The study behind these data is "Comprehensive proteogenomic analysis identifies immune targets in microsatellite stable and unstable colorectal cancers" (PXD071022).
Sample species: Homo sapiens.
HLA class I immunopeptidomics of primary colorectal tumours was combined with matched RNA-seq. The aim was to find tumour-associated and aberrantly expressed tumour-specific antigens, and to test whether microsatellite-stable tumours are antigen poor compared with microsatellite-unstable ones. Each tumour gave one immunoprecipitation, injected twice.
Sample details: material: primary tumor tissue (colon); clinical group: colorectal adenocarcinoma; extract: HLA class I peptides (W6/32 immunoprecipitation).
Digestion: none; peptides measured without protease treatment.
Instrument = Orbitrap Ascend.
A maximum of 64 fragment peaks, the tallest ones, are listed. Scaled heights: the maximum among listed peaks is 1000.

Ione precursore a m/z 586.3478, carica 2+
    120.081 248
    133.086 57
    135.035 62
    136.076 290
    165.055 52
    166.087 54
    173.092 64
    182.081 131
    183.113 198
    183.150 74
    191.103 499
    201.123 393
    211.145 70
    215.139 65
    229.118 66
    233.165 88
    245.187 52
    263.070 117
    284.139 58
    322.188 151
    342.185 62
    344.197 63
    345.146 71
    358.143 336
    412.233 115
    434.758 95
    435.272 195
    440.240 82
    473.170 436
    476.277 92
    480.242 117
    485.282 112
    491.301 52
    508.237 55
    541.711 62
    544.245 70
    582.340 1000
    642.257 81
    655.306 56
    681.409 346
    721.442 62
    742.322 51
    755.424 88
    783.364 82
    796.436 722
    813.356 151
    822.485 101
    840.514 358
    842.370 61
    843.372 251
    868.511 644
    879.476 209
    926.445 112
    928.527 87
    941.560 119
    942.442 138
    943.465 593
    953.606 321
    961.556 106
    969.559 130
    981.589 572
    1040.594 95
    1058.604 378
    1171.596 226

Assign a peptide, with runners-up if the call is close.
LPWKPVFITA
Match confidence: confident
Could also be: none

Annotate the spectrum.
* 191.103 = y2
* 961.556 = y8
* 1058.604 = y9
* 211.145 = b2
* 721.442 = b6
* 868.511 = b7
* 434.758 = b7 2+
* 981.589 = b8
* 491.301 = b8 2+
* 173.092 = y2-H2O
* 1040.594 = y9-H2O
* 183.150 = a2
* 840.514 = a7
* 953.606 = a8
* 344.197 = int PVF
* 412.233 = int PWK
* 755.424 = int PWKPVF
* 120.081 = F immonium